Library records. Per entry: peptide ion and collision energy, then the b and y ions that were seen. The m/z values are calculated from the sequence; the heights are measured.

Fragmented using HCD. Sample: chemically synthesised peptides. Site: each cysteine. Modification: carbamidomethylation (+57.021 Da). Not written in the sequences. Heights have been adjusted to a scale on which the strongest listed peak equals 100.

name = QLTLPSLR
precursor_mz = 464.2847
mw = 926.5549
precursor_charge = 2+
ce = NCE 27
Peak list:
175.119 [3%] (y1+)
236.648 [9%] (y4++)
242.150 [7%] (b2+)
293.190 [2%] (y5++)
343.198 [3%] (b3+)
375.235 [3%] (y3+)
472.288 [100%] (y4+)
585.372 [13%] (y5+)
686.420 [55%] (y6+)
799.504 [4%] (y7+)

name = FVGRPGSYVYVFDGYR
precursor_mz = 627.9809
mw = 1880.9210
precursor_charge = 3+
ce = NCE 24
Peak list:
175.119 [2%] (y1+)
247.144 [13%] (b2+)
329.153 [4%] (y5++)
338.182 [2%] (y2+)
378.687 [4%] (y6++)
395.204 [23%] (y3+)
432.722 [21%] (b8++)
460.219 [9%] (y7++)
460.267 [4%] (b4+)
482.256 [35%] (b9++)
510.231 [24%] (y4+)
563.788 [41%] (b10++)
613.322 [12%] (b11++)
657.299 [100%] (y5+)
701.373 [3%] (b7+)
711.838 [3%] (y12++)
756.367 [53%] (y6+)
818.399 [56%] (y14++)
864.436 [38%] (b8+)
867.934 [8%] (y15++)
919.431 [58%] (y7+)
963.505 [49%] (b9+)
1018.499 [4%] (y8+)
1126.568 [26%] (b10+)
1225.636 [6%] (b11+)

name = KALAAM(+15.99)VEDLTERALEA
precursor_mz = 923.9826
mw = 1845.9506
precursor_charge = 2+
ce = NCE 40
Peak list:
200.139 [35%] (b2+)
313.223 [32%] (b3+)
384.261 [44%] (b4+)
455.298 [22%] (b5+)
559.320 [42%] (y5+)
602.333 [6%] (b6+)
688.362 [17%] (y6+)
789.410 [24%] (y7+)
902.494 [100%] (y8+)
1017.521 [43%] (y9+)
1146.564 [51%] (y10+)
1245.632 [36%] (y11+)

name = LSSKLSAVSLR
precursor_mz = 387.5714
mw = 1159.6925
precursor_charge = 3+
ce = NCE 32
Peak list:
175.119 [40%] (y1+)
201.123 [10%] (b2+)
288.203 [10%] (y2+)
375.235 [49%] (y3+)
416.250 [15%] (b4+)
437.279 [10%] (y8++)
474.303 [24%] (y4+)
480.795 [4%] (y9++)
524.311 [8%] (y10++)
545.341 [22%] (y5+)
616.366 [2%] (b6+)
632.373 [100%] (y6+)
687.404 [5%] (b7+)
745.457 [86%] (y7+)
873.552 [6%] (y8+)

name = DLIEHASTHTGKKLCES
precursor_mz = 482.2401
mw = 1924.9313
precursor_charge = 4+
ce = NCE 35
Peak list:
106.050 [45%] (y1+)
229.118 [45%] (b2+)
235.092 [3%] (y2+)
318.655 [2%] (y5++)
342.202 [2%] (b3+)
395.123 [10%] (y3+)
411.213 [5%] (y7++)
440.219 [4%] (y12+++)
461.737 [23%] (y8++)
485.905 [100%] (y13+++)
528.919 [30%] (y14+++)
530.266 [10%] (y9++)
566.614 [76%] (y15+++)
580.790 [4%] (y10++)
604.309 [6%] (y16+++)
608.304 [3%] (b5+)
624.306 [16%] (y11++)
636.302 [6%] (y5+)
659.825 [38%] (y12++)
728.354 [36%] (y13++)
764.397 [2%] (y6+)
792.875 [14%] (y14++)
821.419 [11%] (y7+)
849.417 [1%] (y15++)
922.466 [9%] (y8+)
1059.525 [1%] (y9+)

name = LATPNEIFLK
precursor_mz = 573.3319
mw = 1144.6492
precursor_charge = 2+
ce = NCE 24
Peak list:
147.113 [10%] (y1+)
185.128 [41%] (b2+)
260.197 [5%] (y2+)
286.176 [36%] (b3+)
407.265 [4%] (y3+)
430.747 [43%] (y7++)
481.271 [100%] (y8++)
520.349 [4%] (y4+)
763.435 [9%] (y6+)
860.488 [91%] (y7+)
961.535 [43%] (y8+)
1032.572 [17%] (y9+)

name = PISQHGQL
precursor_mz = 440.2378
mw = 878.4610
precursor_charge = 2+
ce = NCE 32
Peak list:
132.102 [12%] (y1+)
211.144 [36%] (b2+)
260.160 [7%] (y2+)
282.150 [21%] (b5++)
298.176 [8%] (b3+)
310.661 [25%] (b6++)
317.182 [5%] (y3+)
374.690 [23%] (b7++)
426.235 [12%] (b4+)
454.241 [88%] (y4+)
563.294 [10%] (b5+)
582.299 [5%] (y5+)
620.315 [17%] (b6+)
669.331 [100%] (y6+)
748.374 [7%] (b7+)
782.416 [47%] (y7+)

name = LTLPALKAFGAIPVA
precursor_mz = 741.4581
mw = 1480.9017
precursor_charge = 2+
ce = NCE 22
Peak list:
215.139 [2%] (b2+)
286.176 [100%] (y3+)
399.260 [4%] (y4+)
542.332 [3%] (b11++)
577.850 [8%] (y12++)
598.874 [5%] (b12++)
609.397 [2%] (b6+)
634.392 [4%] (y13++)
647.400 [6%] (b13++)
696.934 [3%] (b14++)
955.598 [2%] (b9+)
1083.656 [6%] (b11+)
1154.693 [7%] (y12+)
1196.740 [50%] (b12+)

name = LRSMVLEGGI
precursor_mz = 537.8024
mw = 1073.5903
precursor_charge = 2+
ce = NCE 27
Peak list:
132.102 [56%] (y1+)
189.123 [40%] (y2+)
246.145 [29%] (y3+)
270.192 [3%] (b2+)
357.224 [3%] (b3+)
375.187 [9%] (y4+)
415.234 [3%] (b7++)
443.744 [5%] (b8++)
472.255 [2%] (b9++)
481.260 [3%] (y9++)
488.271 [15%] (y5+)
587.340 [39%] (y6+)
700.417 [53%] (b6+)
829.460 [100%] (b7+)
886.482 [49%] (b8+)
943.503 [67%] (b9+)
961.514 [2%] (y9+)

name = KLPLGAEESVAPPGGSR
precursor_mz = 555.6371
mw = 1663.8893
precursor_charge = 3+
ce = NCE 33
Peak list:
175.119 [4%] (y1+)
237.127 [16%] (y5++)
242.186 [4%] (b2+)
285.653 [70%] (y6++)
321.172 [2%] (y7++)
376.194 [7%] (y4+)
419.737 [1%] (b8++)
452.323 [2%] (b4+)
463.253 [3%] (b9++)
473.247 [54%] (y5+)
509.345 [1%] (b5+)
570.299 [100%] (y6+)
580.382 [4%] (b6+)
641.337 [34%] (y7+)
709.424 [5%] (b7+)
712.362 [1%] (y15++)
740.405 [4%] (y8+)
827.437 [3%] (y9+)
838.467 [5%] (b8+)
925.499 [13%] (b9+)
1024.567 [6%] (b10+)
1095.604 [4%] (b11+)

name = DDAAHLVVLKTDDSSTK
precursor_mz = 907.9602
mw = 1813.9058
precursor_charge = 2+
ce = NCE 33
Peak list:
147.113 [5%] (y1+)
231.061 [8%] (b2+)
248.160 [12%] (y2+)
302.098 [23%] (b3+)
335.193 [10%] (y3+)
373.135 [7%] (b4+)
422.225 [32%] (y4+)
510.194 [100%] (b5+)
537.251 [25%] (y5+)
623.278 [88%] (b6+)
652.278 [12%] (y6+)
721.896 [38%] (y13++)
722.347 [68%] (b7+)
753.326 [35%] (y7+)
757.415 [10%] (y14++)
792.933 [20%] (y15++)
821.415 [40%] (b8+)
850.447 [10%] (y16++)
881.421 [38%] (y8+)
934.499 [18%] (b9+)
994.505 [43%] (y9+)
1093.573 [62%] (y10+)
1192.642 [75%] (y11+)
1278.669 [5%] (b12+)
1305.726 [45%] (y12+)
1393.696 [8%] (b13+)

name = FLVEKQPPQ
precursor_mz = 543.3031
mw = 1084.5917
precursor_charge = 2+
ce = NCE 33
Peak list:
147.076 [4%] (y1+)
244.129 [22%] (y2+)
261.160 [30%] (b2+)
341.182 [100%] (y3+)
360.228 [2%] (b3+)
413.227 [2%] (y7++)
469.241 [3%] (y4+)
489.271 [2%] (b4+)
597.336 [8%] (y5+)
726.378 [14%] (y6+)
745.424 [6%] (b6+)
825.446 [18%] (y7+)
842.477 [1%] (b7+)
938.531 [2%] (y8+)
939.530 [1%] (b8+)